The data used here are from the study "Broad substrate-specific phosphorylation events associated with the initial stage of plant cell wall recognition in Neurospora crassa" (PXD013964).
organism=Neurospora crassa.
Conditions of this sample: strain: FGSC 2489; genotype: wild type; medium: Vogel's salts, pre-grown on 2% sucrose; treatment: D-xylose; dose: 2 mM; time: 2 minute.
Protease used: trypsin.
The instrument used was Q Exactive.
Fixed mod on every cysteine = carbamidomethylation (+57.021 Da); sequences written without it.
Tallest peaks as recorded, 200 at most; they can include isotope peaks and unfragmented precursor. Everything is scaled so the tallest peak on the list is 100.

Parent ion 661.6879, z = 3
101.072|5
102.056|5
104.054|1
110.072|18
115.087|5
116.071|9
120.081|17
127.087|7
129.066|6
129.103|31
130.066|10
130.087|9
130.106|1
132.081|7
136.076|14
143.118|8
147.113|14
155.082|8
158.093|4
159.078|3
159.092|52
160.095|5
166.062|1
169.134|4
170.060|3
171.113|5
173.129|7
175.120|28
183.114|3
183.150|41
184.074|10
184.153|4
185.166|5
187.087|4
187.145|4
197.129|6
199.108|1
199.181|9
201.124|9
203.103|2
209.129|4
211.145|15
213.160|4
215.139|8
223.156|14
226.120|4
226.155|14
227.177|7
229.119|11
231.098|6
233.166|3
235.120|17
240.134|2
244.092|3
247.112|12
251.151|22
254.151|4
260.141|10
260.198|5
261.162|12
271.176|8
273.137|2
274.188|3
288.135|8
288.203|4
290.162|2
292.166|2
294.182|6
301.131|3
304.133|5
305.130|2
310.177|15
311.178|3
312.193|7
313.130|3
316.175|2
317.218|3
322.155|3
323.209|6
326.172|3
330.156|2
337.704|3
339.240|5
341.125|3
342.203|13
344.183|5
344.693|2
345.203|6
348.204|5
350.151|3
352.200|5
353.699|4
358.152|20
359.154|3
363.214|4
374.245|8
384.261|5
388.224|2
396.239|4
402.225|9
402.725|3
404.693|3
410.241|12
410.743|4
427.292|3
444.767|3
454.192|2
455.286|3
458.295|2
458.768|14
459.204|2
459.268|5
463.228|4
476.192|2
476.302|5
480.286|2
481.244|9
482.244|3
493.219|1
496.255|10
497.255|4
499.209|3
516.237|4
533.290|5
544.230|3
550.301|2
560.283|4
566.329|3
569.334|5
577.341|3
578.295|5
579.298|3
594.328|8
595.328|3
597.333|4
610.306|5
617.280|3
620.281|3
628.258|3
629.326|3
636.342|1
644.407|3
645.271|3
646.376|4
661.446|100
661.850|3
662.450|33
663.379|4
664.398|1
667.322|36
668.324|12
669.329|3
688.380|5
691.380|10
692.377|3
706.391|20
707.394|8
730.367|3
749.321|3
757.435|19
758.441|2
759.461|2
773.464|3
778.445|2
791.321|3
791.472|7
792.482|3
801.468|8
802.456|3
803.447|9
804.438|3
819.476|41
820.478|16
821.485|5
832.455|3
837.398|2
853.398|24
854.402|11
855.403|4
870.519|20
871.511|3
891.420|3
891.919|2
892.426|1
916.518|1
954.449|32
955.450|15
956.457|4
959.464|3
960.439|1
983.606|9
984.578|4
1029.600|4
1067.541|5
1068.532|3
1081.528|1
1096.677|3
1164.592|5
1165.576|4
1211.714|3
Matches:
- KPHITELPITWGNWYK (prob. 99%)
Modified residues: none
Elemental formula: C96H139N23O23
Theoretical neutral mass: 1982.0414 Da
Precursor error: +0.2 ppm
Backbone bonds with an ion: 14 of 15
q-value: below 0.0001
Residues whose order the peaks leave open: K1-P2
Assigned peaks: 147.113 (y1); 310.177 (y2); 496.255 (y3); 610.306 (y4); 667.322 (y5); 853.398 (y6); 954.449 (y7); 1067.541 (y8); 1164.592 (y9); 226.155 (b2); 363.214 (b3); 476.302 (b4); 577.341 (b5); 706.391 (b6); 353.699 (b6++); 819.476 (b7); 410.241 (b7++); 916.518 (b8); 458.768 (b8++); 1029.600 (b9); 129.103 (y1-H2O); 130.087 (y1-NH3); 292.166 (y2-H2O); 209.129 (b2-NH3); 345.203 (b3-H2O); 458.295 (b4-H2O); 688.380 (b6-H2O); 344.693 (b6-H2O++); 801.468 (b7-H2O); 802.456 (b7-NH3); 294.182 (internal PIT-H2O); 312.193 (internal PIT); 326.172 (internal ITE-H2O); 344.183 (internal ITE); 348.204 (internal PHI); 352.200 (internal HIT); 358.152 (internal WGN); 481.244 (internal HITE); 544.230 (internal WGNW); 578.295 (internal PHITE); 691.380 (internal PHITEL); 102.056 (imm(E)); 110.072 (imm(H)); 136.076 (imm(Y)); 159.092 (imm(W)); 130.106 (y1-H2O isotope); 160.095 (imm(W) isotope); 311.178 (y2 isotope); 359.154 (internal WGN isotope); 410.743 (b7++ isotope); 459.268 (b8++ isotope); 482.244 (internal HITE isotope); 497.255 (y3 isotope); 579.298 (internal PHITE isotope); 668.324 (y5 isotope); 669.329 (y5 2nd isotope); 692.377 (internal PHITEL isotope); 707.394 (b6 isotope); 820.478 (b7 isotope); 821.485 (b7 2nd isotope); 854.402 (y6 isotope); 855.403 (y6 2nd isotope); 955.450 (y7 isotope); 956.457 (y7 2nd isotope)